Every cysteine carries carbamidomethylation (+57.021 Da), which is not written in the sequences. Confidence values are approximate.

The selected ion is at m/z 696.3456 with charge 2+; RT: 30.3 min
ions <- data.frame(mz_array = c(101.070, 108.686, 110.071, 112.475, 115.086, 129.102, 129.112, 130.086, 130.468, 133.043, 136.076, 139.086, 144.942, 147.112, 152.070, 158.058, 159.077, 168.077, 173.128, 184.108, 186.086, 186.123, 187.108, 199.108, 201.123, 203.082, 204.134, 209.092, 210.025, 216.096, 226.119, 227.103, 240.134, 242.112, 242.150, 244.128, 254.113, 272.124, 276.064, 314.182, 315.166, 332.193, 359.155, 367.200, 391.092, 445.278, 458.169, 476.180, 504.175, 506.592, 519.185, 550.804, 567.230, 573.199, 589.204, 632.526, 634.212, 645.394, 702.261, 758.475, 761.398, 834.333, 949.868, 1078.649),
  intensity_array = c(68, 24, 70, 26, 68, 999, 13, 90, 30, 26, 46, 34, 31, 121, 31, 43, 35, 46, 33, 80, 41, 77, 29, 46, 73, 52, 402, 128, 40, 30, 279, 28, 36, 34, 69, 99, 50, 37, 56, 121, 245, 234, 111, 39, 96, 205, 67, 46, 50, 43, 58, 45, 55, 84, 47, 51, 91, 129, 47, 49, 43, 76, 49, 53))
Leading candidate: DKDCDLSIIQGK
Confidence in the match: 99%
Alternatives: -
Chemical formula: C57H98N16O22S | Calculated mass: 1390.6762 Da | Error: +0.3 ppm | Share of listed intensity explained: 66% | Taxon: Pseudomonas aeruginosa | Measured neutral mass: 1390.677 Da | Termini: one end was not made by the enzyme
Peak labels:
m/z 101.070: Imm-Q
m/z 129.102: y1-H2O
m/z 130.086: y1-NH3
m/z 133.043: Imm-C(cam)
m/z 147.112: y1
m/z 186.123: y2-H2O
m/z 187.108: y2-NH3
m/z 204.134: y2
m/z 226.119: b2-H2O
m/z 227.103: b2-NH3
m/z 244.128: b2
m/z 314.182: y3-H2O
m/z 315.166: y3-NH3
m/z 332.193: y3
m/z 359.155: b3
m/z 391.092: internal DCD
m/z 445.278: y4
m/z 476.180: internal CDLS
m/z 504.175: internal DCDL
m/z 519.185: b4
m/z 634.212: b5
m/z 645.394: y6
m/z 758.475: y7
m/z 834.333: b7

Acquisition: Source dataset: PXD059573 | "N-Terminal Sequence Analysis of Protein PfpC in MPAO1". Sample source (organism): Pseudomonas aeruginosa PAO1. Conditions of this sample: strain: MPAO1; extract: in-gel protease digest. Digested with chymotrypsin. The data come from Q Exactive HF.